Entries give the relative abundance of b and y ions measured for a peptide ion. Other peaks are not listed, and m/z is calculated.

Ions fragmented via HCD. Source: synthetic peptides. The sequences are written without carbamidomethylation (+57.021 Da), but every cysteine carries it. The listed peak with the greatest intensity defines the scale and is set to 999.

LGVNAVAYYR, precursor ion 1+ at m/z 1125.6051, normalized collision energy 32
175.119:999 (y1), 338.182:220 (y2), 384.224:230 (b4), 455.261:709 (b5), 501.246:170 (y3),
554.330:350 (b6), 572.283:320 (y4), 625.367:260 (b7), 671.351:220 (y5), 742.388:240 (y6),
788.430:230 (b8), 856.431:90 (y7), 951.493:140 (b9)

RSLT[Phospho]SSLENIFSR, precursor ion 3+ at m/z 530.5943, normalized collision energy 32
175.119:120 (y1), 262.151:170 (y2), 357.224:50 (b3), 383.198:20 (y6++), 409.219:999 (y3),
522.303:320 (y4), 625.271:40 (b5), 636.346:839 (y5), 712.303:260 (b6), 765.389:589 (y6),
825.387:130 (b7), 878.473:70 (y7), 954.429:140 (b8), 1068.472:180 (b9)

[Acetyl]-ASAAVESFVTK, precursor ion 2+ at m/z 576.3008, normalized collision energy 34
147.113:120 (y1), 201.087:330 (b2), 248.160:390 (y2), 272.124:999 (b3), 343.161:729 (b4),
347.229:220 (y3), 405.224:40 (y7++), 442.230:150 (b5), 494.297:150 (y4), 571.272:20 (b6),
581.329:350 (y5), 710.372:719 (y6), 809.440:769 (y7), 880.477:589 (y8), 951.515:90 (y9),
1038.547:30 (y10)

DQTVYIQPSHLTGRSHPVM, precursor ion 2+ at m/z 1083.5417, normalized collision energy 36
244.093:906 (b2), 249.127:40 (y2), 345.140:879 (b3), 346.180:386 (y3), 444.209:599 (b4),
567.795:40 (y10++), 570.270:40 (y5), 607.272:413 (b5), 611.311:27 (y11++), 659.838:200 (y12++),
720.356:133 (b6), 723.867:40 (y13++), 726.372:67 (y6), 780.409:67 (y14++), 783.393:173 (y7),
842.426:27 (b15++), 848.415:40 (b7), 861.941:133 (y15++), 884.441:266 (y8), 910.956:120 (b16++),
911.475:160 (y16++), 959.482:40 (b17++), 961.999:53 (y17++), 997.525:173 (y9), 1009.016:67 (b18++),
1026.028:53 (y18++), 1134.584:146 (y10), 1221.616:67 (y11), 1282.643:27 (b11), 1318.668:999 (y12),
1446.727:240 (y13), 1559.811:67 (y14)

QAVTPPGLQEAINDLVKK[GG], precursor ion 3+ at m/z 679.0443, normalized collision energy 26
200.103:70 (b2), 261.156:70 (y1), 299.171:50 (b3), 389.251:110 (y2), 400.219:70 (b4),
472.282:20 (y7++), 488.319:60 (y3), 594.325:50 (b6), 601.403:40 (y4), 651.346:70 (b7),
764.430:70 (b8), 769.930:80 (y13++), 818.457:999 (y14++), 830.473:260 (y6), 868.981:250 (y15++),
918.515:110 (y16++), 943.557:110 (y7), 1014.594:60 (y8), 1021.531:30 (b10), 1092.568:70 (b11),
1143.637:40 (y9)

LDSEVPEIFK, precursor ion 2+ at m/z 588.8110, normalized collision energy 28
147.113:40 (y1), 229.118:500 (b2), 294.181:80 (y2), 316.150:150 (b3), 317.184:10 (y5++),
366.718:10 (y6++), 407.265:60 (y3), 445.193:100 (b4), 474.755:30 (y8++), 536.308:20 (y4),
544.261:50 (b5), 633.361:999 (y5), 732.429:380 (y6), 770.357:10 (b7), 861.472:140 (y7),
948.504:769 (y8), 1063.531:320 (y9)

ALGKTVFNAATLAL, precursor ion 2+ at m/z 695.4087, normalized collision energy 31
132.102:205 (y1), 185.128:674 (b2), 203.139:554 (y2), 242.150:36 (b3), 316.223:60 (y3),
370.245:72 (b4), 416.240:397 (b8++), 451.758:999 (b9++), 471.293:60 (b5), 487.277:337 (b10++),
537.801:590 (b11++), 570.361:253 (b6), 594.343:60 (b12++), 717.429:217 (b7), 831.472:301 (b8),
902.509:397 (b9), 973.547:361 (b10), 1074.594:541 (b11), 1187.678:60 (b12)

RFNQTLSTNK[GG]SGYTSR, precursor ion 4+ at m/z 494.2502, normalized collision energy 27
175.119:90 (y1), 209.614:40 (b3++), 262.151:120 (y2), 273.643:160 (b4++), 304.177:130 (b2),
324.167:280 (b5++), 363.199:450 (y3), 418.220:320 (b3), 424.225:70 (b7++), 456.730:190 (y7++),
513.752:280 (y8++), 526.262:260 (y4), 546.278:719 (b4), 564.276:350 (y9++), 583.283:789 (y5),
607.792:999 (y10++), 647.326:809 (b5), 664.334:490 (y11++), 670.315:889 (y6), 714.857:120 (y12++),
760.410:200 (b6), 912.453:170 (y7), 1026.496:100 (y8), 1214.576:40 (y10)

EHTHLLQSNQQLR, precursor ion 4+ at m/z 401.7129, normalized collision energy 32
175.119:999 (y1), 253.111:20 (b4++), 267.109:120 (b2), 288.203:569 (y2), 309.653:100 (b5++),
366.195:170 (b6++), 368.156:50 (b3), 416.262:370 (y3), 430.225:130 (b7++), 473.741:30 (b8++),
505.215:220 (b4), 544.320:140 (y4), 618.299:280 (b5), 658.363:10 (y5), 715.363:30 (b12++),
731.383:150 (b6), 859.442:20 (b7)

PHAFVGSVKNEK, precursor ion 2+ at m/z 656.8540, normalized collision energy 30
147.113:30 (y1), 235.119:999 (b2), 306.156:140 (b3), 390.198:120 (y3), 453.224:80 (b4),
518.293:90 (y4), 552.293:150 (b5), 608.328:500 (y11++), 704.394:30 (y6), 761.415:270 (y7),
795.415:40 (b8), 860.484:170 (y8), 1007.552:330 (y9), 1078.589:649 (y10), 1215.648:40 (y11)

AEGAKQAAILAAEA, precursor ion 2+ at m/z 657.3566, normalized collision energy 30
201.087:959 (b2), 219.098:140 (y2), 258.108:20 (b3), 290.135:140 (y3), 329.146:30 (b4),
361.172:50 (y4), 364.190:130 (b8++), 420.732:490 (b9++), 457.241:20 (b5), 474.256:60 (y5),
477.274:859 (b10++), 512.793:470 (b11++), 548.311:70 (b12++), 585.299:60 (b6), 656.336:110 (b7),
727.373:320 (b8), 840.457:999 (b9), 953.541:290 (b10), 1024.579:200 (b11), 1095.616:110 (b12)

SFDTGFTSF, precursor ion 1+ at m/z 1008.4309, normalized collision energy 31
166.086:230 (y1), 235.108:839 (b2), 253.118:629 (y2), 350.135:979 (b3), 354.166:240 (y3),
451.182:729 (b4), 508.204:999 (b5), 655.272:509 (b6), 659.304:130 (y6), 756.320:340 (b7)

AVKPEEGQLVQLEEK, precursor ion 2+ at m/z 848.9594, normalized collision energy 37
147.113:514 (y1), 171.113:228 (b2), 276.155:485 (y2), 396.261:86 (b4), 405.198:228 (y3),
518.282:542 (y4), 646.341:685 (y5), 699.859:171 (y12++), 745.409:657 (y6), 763.907:200 (y13++),
858.493:371 (y7), 952.510:143 (b9), 1043.573:428 (y9), 1172.616:314 (y10), 1301.658:285 (y11),
1398.711:999 (y12)